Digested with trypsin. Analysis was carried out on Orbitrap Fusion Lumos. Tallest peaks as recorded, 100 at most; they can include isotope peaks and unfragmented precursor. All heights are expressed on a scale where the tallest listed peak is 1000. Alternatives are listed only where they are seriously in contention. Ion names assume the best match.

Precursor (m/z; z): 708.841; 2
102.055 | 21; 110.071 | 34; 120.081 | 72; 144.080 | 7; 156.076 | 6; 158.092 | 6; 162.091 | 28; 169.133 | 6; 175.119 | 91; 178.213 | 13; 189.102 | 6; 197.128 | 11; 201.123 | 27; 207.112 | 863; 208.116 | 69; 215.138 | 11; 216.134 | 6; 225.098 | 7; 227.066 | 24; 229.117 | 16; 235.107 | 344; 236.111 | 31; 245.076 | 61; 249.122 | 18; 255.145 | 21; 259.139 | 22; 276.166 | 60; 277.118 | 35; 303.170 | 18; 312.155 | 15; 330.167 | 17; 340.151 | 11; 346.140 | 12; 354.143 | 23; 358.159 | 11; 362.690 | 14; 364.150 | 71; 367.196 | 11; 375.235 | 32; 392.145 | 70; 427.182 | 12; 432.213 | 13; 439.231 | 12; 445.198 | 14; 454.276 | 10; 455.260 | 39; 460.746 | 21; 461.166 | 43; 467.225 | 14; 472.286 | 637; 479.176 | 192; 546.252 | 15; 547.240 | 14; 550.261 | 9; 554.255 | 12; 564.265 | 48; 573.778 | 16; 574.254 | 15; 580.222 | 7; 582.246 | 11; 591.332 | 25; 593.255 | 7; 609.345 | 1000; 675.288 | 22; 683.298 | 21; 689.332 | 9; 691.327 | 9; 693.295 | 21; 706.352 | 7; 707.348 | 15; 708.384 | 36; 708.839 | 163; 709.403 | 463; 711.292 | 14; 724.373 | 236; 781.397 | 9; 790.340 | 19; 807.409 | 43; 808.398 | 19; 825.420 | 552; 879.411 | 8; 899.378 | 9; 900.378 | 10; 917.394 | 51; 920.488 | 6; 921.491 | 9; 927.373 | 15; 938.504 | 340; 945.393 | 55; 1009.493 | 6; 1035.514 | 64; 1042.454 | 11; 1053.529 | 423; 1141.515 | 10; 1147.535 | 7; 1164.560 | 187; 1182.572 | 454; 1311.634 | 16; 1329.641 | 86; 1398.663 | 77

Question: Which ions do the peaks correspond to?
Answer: 102.055 (Imm-E), 110.071 (Imm-H), 120.081 (Imm-F), 158.092 (y1-17), 169.133 (PV-28 internal), 175.119 (y1), 197.128 (PV internal), 201.123 (VT internal), 207.112 (a2), 208.116 (a2+i), 215.138 (LT internal), 227.066 (ED-18 internal), 229.117 (DL internal), 235.107 (b2), 236.111 (b2+i), 245.076 (ED internal), 249.122 (FE-28 internal), 259.139 (y2-17), 276.166 (y2), 277.118 (FE internal), 312.155 (DLT-18 internal), 330.167 (DLT internal), 340.151 (EDL-18 internal), 346.140 (b3-18), 354.143 (TDH internal), 358.159 (EDL internal), 362.690 (y6(2+)), 364.150 (b3), 375.235 (y3), 392.145 (FED internal), 454.276 (y4-18), 455.260 (y4-17), 460.746 (y8-18(2+)), 461.166 (b4-18), 467.225 (LTDH internal), 472.286 (y4), 479.176 (b4), 574.254 (b5-18), 591.332 (y5-18), 609.345 (y5), 708.839 (prec(2+)), 724.373 (y6), 807.409 (y7-18), 808.398 (y7-17), 825.420 (y7), 917.394 (a8), 920.488 (y8-18), 938.504 (y8), 945.393 (b8), 1035.514 (y9-18), 1042.454 (b9), 1053.529 (y9), 1141.515 (b10), 1164.560 (y10-18), 1182.572 (y10), 1311.634 (y11-18), 1329.641 (y11)

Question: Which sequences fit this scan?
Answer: SFEDLTDHPVTR
Probability: 0.99

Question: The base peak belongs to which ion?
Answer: Peak at m/z 609.345, assigned y5: the last 5 residues (HPVTR), charge 1+.